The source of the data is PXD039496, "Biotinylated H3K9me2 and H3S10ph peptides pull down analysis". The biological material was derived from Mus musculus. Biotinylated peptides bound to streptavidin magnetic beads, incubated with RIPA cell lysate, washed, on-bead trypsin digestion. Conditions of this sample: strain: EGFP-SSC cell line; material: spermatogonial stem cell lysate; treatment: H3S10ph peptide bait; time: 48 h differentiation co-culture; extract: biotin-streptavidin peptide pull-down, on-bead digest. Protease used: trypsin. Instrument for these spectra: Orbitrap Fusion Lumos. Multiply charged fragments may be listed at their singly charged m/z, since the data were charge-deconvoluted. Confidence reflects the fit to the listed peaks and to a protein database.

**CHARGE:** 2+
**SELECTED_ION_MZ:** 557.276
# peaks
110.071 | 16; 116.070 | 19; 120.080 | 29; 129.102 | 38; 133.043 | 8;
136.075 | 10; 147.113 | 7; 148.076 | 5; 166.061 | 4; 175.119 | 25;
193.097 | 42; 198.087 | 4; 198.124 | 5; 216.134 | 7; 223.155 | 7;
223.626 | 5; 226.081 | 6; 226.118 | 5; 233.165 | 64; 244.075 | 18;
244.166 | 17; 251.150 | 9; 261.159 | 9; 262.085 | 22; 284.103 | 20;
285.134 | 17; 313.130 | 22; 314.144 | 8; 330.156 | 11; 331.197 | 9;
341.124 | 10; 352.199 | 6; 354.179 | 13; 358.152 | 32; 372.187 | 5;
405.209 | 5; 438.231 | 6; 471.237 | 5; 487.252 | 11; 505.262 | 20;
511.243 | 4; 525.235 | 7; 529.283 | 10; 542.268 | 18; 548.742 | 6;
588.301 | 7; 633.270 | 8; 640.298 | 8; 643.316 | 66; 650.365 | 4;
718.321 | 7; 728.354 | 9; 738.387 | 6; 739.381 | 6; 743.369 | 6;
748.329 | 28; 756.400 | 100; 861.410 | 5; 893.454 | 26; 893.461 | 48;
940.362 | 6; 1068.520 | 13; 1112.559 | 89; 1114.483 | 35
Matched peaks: imm. H at 110.07, imm. Y at 136.08, y1 at 175.12, a1 at 193.10, a2 at 330.16, int. HLT at 352.20, b2 at 358.15, y3 at 405.21, y7-H2O^2+ at 438.23, b3 at 471.24, y4-NH3 at 525.24, y4 at 542.27, y5 at 643.32, y6-H2O at 738.39, y6-NH3 at 739.38, y6 at 756.40, y7 at 893.46
Assignment: [+57.0215]-YHLTHTER
Confidence: 80%
Precursor neutral mass: 1112.537 Da